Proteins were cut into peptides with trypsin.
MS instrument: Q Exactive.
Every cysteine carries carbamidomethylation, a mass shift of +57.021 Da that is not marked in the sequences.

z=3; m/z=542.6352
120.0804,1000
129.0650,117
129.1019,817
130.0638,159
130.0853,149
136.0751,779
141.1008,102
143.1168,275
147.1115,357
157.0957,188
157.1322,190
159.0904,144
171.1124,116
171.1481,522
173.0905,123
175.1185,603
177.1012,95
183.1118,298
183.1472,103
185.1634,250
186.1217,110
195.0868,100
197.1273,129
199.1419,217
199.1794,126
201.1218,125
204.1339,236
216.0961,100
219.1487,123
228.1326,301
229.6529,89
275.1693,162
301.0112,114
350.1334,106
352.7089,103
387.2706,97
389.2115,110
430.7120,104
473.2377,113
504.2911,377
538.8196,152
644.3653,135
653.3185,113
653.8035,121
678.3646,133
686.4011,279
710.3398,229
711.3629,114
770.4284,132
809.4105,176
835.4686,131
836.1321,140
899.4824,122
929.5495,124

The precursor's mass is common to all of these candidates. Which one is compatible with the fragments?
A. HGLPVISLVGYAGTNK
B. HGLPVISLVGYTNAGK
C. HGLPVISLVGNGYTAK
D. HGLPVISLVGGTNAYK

Candidate B. The matched b and y ions number 7 for A, 10 for B, 7 for C and 7 for D.

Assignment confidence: confident
Assigned peaks:
- 129.10: y1-H2O
- 130.09: y1-NH3
- 136.08: Imm-Y
- 147.11: y1
- 186.12: y2-H2O
- 195.09: b2
- 204.13: y2
- 275.17: y3
- 352.71: b7++
- 389.21: y4
- 473.24: y5-NH3
- 504.29: b5
- 653.32: y6
- 686.40: b7-H2O
- 710.34: y7
- 809.41: y8